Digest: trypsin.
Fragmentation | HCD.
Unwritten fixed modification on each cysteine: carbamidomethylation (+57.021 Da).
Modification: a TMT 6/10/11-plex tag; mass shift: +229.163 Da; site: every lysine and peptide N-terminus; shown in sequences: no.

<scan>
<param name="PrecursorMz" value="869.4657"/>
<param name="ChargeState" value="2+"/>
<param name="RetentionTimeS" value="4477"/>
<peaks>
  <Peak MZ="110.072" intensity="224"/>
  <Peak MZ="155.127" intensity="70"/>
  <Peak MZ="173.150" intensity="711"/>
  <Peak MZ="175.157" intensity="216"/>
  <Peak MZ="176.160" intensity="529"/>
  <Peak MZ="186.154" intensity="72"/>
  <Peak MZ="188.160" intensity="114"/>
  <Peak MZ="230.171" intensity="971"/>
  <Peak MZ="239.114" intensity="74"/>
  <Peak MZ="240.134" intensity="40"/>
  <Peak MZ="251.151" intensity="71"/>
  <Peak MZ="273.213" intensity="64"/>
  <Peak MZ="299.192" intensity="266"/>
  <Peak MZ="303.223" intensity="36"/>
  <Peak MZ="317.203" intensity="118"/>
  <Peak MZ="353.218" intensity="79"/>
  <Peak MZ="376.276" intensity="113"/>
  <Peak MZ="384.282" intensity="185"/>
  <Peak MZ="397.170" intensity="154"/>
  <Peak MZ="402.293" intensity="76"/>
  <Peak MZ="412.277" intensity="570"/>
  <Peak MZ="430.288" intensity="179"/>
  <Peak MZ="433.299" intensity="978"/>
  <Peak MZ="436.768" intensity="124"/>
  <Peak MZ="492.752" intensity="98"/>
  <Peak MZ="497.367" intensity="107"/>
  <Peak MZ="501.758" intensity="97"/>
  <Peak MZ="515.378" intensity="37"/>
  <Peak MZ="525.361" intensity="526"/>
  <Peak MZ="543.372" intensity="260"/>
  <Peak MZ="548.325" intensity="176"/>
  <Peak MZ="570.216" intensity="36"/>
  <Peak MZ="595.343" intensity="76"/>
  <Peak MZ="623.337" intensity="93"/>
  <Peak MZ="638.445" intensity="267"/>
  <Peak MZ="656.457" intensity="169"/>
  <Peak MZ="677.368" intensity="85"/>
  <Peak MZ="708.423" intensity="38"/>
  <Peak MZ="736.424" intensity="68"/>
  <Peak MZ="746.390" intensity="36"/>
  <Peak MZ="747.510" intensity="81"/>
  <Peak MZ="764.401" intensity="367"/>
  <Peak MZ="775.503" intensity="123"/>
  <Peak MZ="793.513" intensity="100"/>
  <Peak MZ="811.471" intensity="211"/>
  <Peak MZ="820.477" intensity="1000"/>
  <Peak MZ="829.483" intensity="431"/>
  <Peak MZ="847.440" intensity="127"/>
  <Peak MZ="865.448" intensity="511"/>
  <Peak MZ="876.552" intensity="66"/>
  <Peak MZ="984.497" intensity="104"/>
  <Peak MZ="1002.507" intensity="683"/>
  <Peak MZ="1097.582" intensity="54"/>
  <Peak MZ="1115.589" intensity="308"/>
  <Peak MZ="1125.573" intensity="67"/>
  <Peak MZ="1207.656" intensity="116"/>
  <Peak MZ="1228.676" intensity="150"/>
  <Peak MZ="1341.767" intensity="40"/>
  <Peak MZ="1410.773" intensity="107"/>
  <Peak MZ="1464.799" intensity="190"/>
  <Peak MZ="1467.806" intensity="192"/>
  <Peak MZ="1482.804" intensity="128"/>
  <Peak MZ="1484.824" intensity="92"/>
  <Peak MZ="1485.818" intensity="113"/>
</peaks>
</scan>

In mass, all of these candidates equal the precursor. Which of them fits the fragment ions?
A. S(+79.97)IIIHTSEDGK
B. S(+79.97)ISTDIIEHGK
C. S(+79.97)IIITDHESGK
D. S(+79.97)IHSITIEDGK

A, that is, S(+79.97)IIIHTSEDGK. The number of matched b and y ions is 14 for A, 5 for B, 10 for C and 8 for D.

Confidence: secure
What each peak is: imm. H = 110.072, whole tag = 230.171, int(HT) = 239.114, int(IH) = 251.151, y(1) = 376.276, b(1) = 397.170, b(2)-H3PO4 = 412.277, y(2) = 433.299, y(7)-H2O²⁺ = 492.752, y(7)²⁺ = 501.758, b(3)-H3PO4 = 525.361, y(3) = 548.325, a(3) = 595.343, b(3) = 623.337, b(4)-H3PO4 = 638.445, y(4) = 677.368, a(4) = 708.423, b(4) = 736.424, y(5)-H2O = 746.390, y(5) = 764.401, b(5)-H3PO4 = 775.503, prec-H3PO4²⁺ = 820.477, y(6)-H2O = 847.440, y(6) = 865.448, b(6)-H3PO4 = 876.552, y(7)-H2O = 984.497, y(7) = 1002.507, y(8)-H2O = 1097.582, y(8) = 1115.589, b(9)-H3PO4 = 1207.656, y(9) = 1228.676, y(10) = 1341.767